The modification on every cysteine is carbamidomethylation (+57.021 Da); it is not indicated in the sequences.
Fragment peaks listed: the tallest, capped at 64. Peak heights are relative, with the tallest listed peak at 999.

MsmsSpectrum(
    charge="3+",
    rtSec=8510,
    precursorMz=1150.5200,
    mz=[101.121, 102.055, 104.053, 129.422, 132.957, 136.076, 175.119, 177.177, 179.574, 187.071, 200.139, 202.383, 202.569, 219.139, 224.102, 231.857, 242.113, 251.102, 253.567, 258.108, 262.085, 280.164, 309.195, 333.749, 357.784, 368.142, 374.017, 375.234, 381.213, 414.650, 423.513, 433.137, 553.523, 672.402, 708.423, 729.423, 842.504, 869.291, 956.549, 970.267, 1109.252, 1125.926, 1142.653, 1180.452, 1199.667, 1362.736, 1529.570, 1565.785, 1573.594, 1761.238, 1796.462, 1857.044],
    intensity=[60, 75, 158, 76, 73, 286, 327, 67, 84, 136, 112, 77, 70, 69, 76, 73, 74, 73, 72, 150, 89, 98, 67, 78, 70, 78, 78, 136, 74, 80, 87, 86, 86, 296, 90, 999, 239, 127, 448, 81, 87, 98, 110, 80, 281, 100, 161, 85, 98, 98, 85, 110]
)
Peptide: ADMN(deam)GDYTCTATNIVGEASDYGSVNIGPSLTVR [very likely]
Monoisotopic mass: 3448.5399 Da
Precursor mass error: -0.5 ppm
Cleavages seen: 13 of 32
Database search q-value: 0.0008
Precursor neutral mass: 3448.538 Da
Order not fixed by the main ion series: A1-D2, M3-N4, G5-T8, C9-I14, V15-D20, S23-V24, P28-L30, T31-V32
Assigned peaks:
  102.055 E immonium
  104.053 M immonium
  136.076 Y immonium
  175.119 y1
  187.071 b2
  224.102 internal GPS-18
  242.113 internal GPS
  258.108 internal GEA
  262.085 internal TC
  375.234 y3
  433.137 b4
  672.402 y6
  729.423 y7
  842.504 y8
  869.291 b8
  956.549 y9
  1142.653 y11
  1199.667 y12
  1362.736 y13
  1529.570 b14

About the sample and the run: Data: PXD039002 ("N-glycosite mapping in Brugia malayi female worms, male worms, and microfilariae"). Sample species: Brugia malayi. Sample details: material: whole worms; time: adult male; treatment: PNGase F deglycosylation in 18O water; extract: total tryptic peptides (no enrichment). Digestion was done with trypsin. The instrument was Q Exactive.